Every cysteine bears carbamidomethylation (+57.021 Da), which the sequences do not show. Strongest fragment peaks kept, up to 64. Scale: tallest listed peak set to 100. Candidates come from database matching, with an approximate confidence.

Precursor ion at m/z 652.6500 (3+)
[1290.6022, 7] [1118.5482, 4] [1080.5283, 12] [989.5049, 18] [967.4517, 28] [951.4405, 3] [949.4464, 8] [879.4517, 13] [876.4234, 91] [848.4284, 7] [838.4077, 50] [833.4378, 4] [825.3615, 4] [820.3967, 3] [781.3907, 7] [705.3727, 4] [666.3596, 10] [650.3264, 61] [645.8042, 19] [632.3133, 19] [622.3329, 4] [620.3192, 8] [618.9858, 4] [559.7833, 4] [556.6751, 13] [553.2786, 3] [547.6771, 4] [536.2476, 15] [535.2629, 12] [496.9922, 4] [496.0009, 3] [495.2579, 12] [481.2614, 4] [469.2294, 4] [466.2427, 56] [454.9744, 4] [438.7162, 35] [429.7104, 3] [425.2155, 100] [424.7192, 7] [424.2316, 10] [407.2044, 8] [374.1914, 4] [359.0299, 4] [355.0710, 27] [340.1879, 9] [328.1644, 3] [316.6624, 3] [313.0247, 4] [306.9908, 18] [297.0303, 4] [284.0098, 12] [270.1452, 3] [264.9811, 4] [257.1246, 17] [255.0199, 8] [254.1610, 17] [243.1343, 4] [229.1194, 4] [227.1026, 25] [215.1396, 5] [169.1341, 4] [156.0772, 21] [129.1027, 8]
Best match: PRPDPSPEIEGDLQPATH
Estimated confidence: 0.90
PTMs: none
Molecular formula: C84H130N24O30
Calculated monoisotopic mass: 1954.9385 Da
Share of listed intensity explained: 80%
Organism: Homo sapiens
Observed mass: 1954.928 Da
Stretches of unproven order: P1-R2, P3-D4, P5-S6
Peak assignments:
156.0772	y1+
215.1396	EI-CO internal
227.1026	PE internal
229.1194	DL internal
243.1343	EI internal
254.1610	b2+
257.1246	y2+
270.1452	PAT internal
316.6624	b6-H2O++
328.1644	y3+
340.1879	PEI internal
374.1914	b7++
407.2044	y4-H2O+
425.2155	y4+
429.7104	b8-H2O++
438.7162	b8++
466.2427	b4+
469.2294	PEIE internal
495.2579	b9++
535.2629	y5-H2O+
536.2476	y5-NH3+
553.2786	y5+
559.7833	b10++
622.3329	a6+
632.3133	b6-H2O+
645.8042	b12++
650.3264	b6+
666.3596	y6+
781.3907	y7+
820.3967	y8-H2O+
838.4077	y8+
848.4284	a8+
876.4234	b8+
949.4464	y9-H2O+
967.4517	y9+
989.5049	b9+
1080.5283	y10+
1118.5482	b10+
1290.6022	b12+

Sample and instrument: Organism(s): Homo sapiens. The peptide ions were fragmented by HCD.